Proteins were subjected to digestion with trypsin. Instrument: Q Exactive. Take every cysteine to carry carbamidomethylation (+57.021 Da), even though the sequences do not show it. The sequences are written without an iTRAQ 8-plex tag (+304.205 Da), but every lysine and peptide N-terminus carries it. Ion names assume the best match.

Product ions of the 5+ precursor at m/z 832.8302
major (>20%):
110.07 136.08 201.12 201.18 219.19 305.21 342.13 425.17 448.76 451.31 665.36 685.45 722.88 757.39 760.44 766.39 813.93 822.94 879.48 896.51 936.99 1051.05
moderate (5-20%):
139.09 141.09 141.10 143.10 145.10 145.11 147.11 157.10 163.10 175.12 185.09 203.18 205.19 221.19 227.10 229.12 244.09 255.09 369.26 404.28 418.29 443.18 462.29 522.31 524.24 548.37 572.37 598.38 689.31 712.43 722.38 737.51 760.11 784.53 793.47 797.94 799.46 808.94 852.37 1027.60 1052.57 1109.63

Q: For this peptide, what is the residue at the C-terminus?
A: Lysine (K).

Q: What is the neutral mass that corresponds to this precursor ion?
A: Subtract 1.00728 from the m/z and multiply the result by 5: 4159.115 Da.

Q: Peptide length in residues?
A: 30 residues.

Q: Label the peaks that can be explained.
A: [(136.08, "immonium Y"), (157.10, "int. VG"), (185.09, "int. PS"), (201.12, "int. SL"), (227.10, "int. PE"), (229.12, "int. LD"), (305.21, "tag ion"), (342.13, "int. DPE"), (369.26, "b1^2"), (443.18, "int. PEDT"), (448.76, "y5^2"), (451.31, "y1"), (462.29, "b3^2"), (598.38, "y2"), (665.36, "b7^2"), (689.31, "int. PEDTVF"), (712.43, "y3"), (722.88, "b8^2"), (737.51, "b1"), (757.39, "b9-H2O^2"), (766.39, "b9^2"), (799.46, "y4"), (813.93, "b10-H2O^2"), (822.94, "b10^2"), (879.48, "b11^2"), (896.51, "y5"), (936.99, "b12^2"), (1051.05, "b14^2"), (1109.63, "y8")]

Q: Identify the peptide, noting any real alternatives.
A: KGEFSGDDSLLDLDPEDTVFYVGGVPSNFK
Confidence: 99%

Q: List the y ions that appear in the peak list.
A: y1, y2, y3, y4, y5 and y8.

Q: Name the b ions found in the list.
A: b1, b3, b7, b8, b9, b10, b11, b12 and b14.

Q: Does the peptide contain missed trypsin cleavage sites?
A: 1 missed: after K1.